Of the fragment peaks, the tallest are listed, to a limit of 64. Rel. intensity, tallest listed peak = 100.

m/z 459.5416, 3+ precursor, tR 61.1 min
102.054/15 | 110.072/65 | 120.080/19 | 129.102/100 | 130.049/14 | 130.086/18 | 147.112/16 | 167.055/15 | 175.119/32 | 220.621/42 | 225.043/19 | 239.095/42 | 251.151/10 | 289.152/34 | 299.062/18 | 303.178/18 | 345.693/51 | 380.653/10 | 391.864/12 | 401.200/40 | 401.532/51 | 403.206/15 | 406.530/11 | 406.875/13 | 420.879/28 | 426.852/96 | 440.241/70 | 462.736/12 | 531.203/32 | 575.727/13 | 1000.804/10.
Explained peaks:
a1: 102.054
imm(H): 110.072
imm(F): 120.080
b1: 130.049
y1: 175.119
y3++: 220.621
y4++: 289.152
y2: 303.178
y5++: 345.693
y6++: 403.206
y3: 440.241
Hits:
1. (ac)-SS(ph)FKDIHHQR - more likely than not
2. (ac)-S(ph)SFKDIHHQR - less likely
Too few site-determining ions to place the modification firmly.
Organism: Caenorhabditis elegans

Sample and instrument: organism=Caenorhabditis elegans. Sample details: material: whole animals, neuronal proteins labelled by TurboID; genotype: pan-neuronal pkc-1(A160E) gain of function; pan-neuronal TurboID; time: young adult; extract: streptavidin-enriched proteins, phosphopeptides. Proteins were subjected to digestion with trypsin. Spectra from Q Exactive HF, fragmentation method HCD.